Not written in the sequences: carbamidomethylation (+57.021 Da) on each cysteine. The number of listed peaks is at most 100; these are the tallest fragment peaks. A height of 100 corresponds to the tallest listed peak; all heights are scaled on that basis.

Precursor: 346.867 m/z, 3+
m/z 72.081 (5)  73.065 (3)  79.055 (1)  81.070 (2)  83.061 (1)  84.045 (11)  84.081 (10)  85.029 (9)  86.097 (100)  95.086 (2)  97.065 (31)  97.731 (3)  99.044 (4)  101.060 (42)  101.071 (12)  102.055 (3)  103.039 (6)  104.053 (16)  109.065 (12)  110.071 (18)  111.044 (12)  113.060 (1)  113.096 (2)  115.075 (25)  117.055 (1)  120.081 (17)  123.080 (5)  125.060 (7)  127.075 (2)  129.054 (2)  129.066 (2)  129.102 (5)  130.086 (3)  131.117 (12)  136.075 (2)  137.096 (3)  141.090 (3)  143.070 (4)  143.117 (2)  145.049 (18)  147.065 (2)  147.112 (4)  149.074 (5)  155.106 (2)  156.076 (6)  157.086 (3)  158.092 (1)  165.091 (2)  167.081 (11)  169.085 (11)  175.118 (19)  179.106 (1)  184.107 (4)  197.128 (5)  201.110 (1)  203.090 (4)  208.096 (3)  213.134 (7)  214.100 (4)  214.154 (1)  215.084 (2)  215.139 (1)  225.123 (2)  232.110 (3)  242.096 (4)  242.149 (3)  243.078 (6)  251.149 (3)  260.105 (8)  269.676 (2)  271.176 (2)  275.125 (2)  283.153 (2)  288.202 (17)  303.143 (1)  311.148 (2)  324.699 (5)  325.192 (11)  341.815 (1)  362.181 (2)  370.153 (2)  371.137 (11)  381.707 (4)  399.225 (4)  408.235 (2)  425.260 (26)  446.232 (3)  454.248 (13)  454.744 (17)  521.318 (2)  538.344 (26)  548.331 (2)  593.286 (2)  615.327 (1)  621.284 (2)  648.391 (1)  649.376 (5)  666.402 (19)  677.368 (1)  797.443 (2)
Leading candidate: LQMQLHLR, almost certain, 99%
Intensity explained: 46% | Backbone bonds with an ion: 6 of 7 | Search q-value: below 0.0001 | Protein: SRC kinase signaling inhibitor 1 (Srcin1, Q9QWI6) | Location: 715-722 | Protein's organism: Mus musculus | Precursor neutral mass: 1037.579 Da
Peak annotations: 84.045 Q-NH3 immonium, 86.097 L/I immonium, 101.071 Q immonium, 104.053 M immonium, 110.071 H immonium, 158.092 y1-NH3, 175.118 y1, 213.134 y3(2+), 214.154 a2, 225.123 b2-NH3, 232.110 internal QM-CO, 242.149 b2, 251.149 internal LH, 260.105 internal QM, 269.676 y4(2+), 271.176 y2-NH3, 288.202 y2, 325.192 y5-NH3(2+), 399.225 y6(2+), 408.235 y3-NH3, 425.260 y3, 454.744 y7-NH3(2+), 521.318 y4-NH3, 538.344 y4, 649.376 y5-NH3, 666.402 y5, 797.443 y6

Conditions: Sample source (organism): Mus musculus. Whole brain lysed in RIPA, reduced, alkylated, chloroform/methanol precipitated, LysC/trypsin digested, C18 desalted; nanoLC (nanoACQUITY C18, 180 min gradient) on Q Exactive Plus, data-dependent top-20 HCD, label-free quantification. Sample conditions: material: whole brain; genotype: wild type (Grb2 fl/fl control). Cleavage enzyme: trypsin. Peptides were fragmented with HCD and the spectra were recorded on Q Exactive Plus.